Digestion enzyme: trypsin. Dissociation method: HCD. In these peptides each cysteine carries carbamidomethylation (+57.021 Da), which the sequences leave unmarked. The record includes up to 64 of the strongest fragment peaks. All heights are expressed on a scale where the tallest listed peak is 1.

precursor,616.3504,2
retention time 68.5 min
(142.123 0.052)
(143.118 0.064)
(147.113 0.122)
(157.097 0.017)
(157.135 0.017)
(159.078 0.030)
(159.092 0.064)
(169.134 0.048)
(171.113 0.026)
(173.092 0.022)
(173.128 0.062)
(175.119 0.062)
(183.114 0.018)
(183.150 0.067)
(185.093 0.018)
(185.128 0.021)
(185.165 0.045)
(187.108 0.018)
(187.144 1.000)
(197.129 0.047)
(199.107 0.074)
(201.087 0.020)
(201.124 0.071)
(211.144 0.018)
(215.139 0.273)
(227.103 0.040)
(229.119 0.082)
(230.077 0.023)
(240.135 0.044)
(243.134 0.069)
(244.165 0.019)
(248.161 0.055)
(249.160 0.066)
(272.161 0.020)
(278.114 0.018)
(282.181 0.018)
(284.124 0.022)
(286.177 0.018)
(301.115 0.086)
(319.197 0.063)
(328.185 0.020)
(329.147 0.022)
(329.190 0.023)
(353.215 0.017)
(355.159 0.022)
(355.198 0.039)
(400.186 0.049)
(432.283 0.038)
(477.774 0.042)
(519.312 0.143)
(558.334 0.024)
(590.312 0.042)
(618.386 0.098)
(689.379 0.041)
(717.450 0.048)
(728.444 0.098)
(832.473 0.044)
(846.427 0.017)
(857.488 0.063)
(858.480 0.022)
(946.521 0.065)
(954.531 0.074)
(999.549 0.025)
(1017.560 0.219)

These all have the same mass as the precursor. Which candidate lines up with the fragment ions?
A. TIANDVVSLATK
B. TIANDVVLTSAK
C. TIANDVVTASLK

TIANDVVSLATK, candidate A. Matched b and y ions stand at 12 for A, 9 for B and 9 for C.

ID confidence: confident
Marked peaks:
a2: 187.144
b2: 215.139
y10: 1017.560
y5: 519.312
y1: 147.113
y6: 618.386
int AND: 301.115
int SL: 201.124
y9: 946.521
y3: 319.197
int SL-CO: 173.128
y2: 248.161
int ANDV: 400.186
y7: 717.450
b2-H2O: 197.129
y8: 832.473
y4: 432.283
y10-H2O: 999.549
int ND: 230.077
int NDV: 329.147
int AT: 173.092
int IA: 185.128
int SLA: 272.161
int SL-H2O: 183.114
b3: 286.177
int VS: 187.108
int IA-CO: 157.135